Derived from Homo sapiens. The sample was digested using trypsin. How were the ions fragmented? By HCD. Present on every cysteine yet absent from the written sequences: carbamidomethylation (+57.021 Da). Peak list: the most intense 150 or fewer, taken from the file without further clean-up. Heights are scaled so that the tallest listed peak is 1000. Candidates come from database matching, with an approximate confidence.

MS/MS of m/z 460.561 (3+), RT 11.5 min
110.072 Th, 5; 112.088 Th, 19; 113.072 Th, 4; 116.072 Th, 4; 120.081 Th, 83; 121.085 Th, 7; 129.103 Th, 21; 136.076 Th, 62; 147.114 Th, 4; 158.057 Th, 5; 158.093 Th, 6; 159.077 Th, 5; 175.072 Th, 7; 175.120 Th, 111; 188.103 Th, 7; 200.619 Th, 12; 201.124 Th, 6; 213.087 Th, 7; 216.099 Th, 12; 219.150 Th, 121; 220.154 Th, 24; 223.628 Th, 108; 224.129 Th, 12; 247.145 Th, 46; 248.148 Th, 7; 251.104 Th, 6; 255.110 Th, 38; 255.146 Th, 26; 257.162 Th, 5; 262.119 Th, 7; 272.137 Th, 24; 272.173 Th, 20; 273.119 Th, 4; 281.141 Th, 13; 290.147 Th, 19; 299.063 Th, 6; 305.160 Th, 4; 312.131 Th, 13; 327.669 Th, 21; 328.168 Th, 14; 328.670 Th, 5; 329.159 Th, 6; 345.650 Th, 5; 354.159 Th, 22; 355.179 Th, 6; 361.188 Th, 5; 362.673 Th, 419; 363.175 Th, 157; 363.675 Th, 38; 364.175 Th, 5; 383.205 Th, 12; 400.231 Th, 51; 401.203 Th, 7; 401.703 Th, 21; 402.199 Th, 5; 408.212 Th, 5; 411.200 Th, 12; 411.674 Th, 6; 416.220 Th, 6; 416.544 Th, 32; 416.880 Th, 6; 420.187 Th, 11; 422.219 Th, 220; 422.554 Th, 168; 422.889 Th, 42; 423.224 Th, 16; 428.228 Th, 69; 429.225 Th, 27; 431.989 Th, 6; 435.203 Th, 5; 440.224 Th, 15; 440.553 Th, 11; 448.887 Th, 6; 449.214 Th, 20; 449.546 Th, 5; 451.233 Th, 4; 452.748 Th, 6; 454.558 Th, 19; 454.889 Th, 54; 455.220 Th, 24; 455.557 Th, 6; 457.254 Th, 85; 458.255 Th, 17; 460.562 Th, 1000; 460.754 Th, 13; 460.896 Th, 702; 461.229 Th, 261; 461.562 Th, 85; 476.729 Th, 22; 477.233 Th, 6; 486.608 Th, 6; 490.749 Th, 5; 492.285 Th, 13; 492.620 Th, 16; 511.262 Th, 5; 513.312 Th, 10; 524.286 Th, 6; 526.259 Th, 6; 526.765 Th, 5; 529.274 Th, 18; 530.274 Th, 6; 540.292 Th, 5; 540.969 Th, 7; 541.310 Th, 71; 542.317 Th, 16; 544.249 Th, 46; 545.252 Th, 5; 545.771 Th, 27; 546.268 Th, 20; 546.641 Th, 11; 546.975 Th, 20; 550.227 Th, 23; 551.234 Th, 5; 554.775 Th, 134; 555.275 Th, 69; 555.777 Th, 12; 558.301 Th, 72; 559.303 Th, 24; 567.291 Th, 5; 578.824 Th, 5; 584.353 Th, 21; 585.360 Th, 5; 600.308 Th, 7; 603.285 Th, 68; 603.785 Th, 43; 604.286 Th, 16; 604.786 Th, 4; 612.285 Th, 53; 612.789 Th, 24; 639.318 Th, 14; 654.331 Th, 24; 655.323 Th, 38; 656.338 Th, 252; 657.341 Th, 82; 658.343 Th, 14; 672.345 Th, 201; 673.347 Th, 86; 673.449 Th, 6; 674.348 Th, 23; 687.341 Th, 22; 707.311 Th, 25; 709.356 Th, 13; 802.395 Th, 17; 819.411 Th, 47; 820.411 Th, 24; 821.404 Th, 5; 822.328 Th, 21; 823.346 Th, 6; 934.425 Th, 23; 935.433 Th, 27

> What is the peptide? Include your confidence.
{"DRGVIDYDRDR": "99%"}

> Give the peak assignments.
parent+++ 460.562
parent+++ M+1 460.896
y5++ 362.673
parent+++ M+2 461.229
b6 656.338
y10+++ 422.219
y10+++ M+1 422.554
y5++ M+1 363.175
y9++ 554.775
y1 175.120
y3++ 223.628
parent+++ M+3 461.562
b6 M+1 657.341
b5 541.310
b4 428.228
y9++ M+1 555.275
b10++ 603.285
immonium Y 136.076
parent-NH3+++ 454.889
a4 400.231
b7 819.411
y4-NH3 544.249
b10++ M+1 603.785
y10+++ M+2 422.889
y5++ M+2 363.675
b2-NH3 255.110
b9++ 545.771
y3-NH3 429.225
y7-NH3 935.433
y5-NH3 707.311
b2 272.137
parent-NH3+++ M+1 455.220
b7 M+1 820.411
int(DYDR) 550.227
b8 934.425
y5-NH3++ 354.159
y7++ 476.729
b9++ M+1 546.268
y2 290.147
parent-H2O+++ 454.558
immonium R-NH3 112.088
b5 M+1 542.317
y10+++ M+3 423.224
b10++ M+2 604.286
b6 M+2 658.343
b6-NH3 639.318
y4++ 281.141
b3-NH3 312.131
y3++ M+1 224.129
y9++ M+2 555.777
b4-NH3 411.200
y6++ 420.187
b7-H2O++ 401.203
y6-NH3++ 411.674
parent-NH3+++ M+2 455.557
y7++ M+1 477.233
b3 329.159
y1-NH3 158.093
b5-NH3 524.286
y8++ 526.259
y5++ M+3 364.175
int(YDR) 435.203
y8++ M+1 526.765
y4-NH3 M+1 545.252
int(DYDR) M+1 551.234
b10++ M+3 604.786
y2-NH3 273.119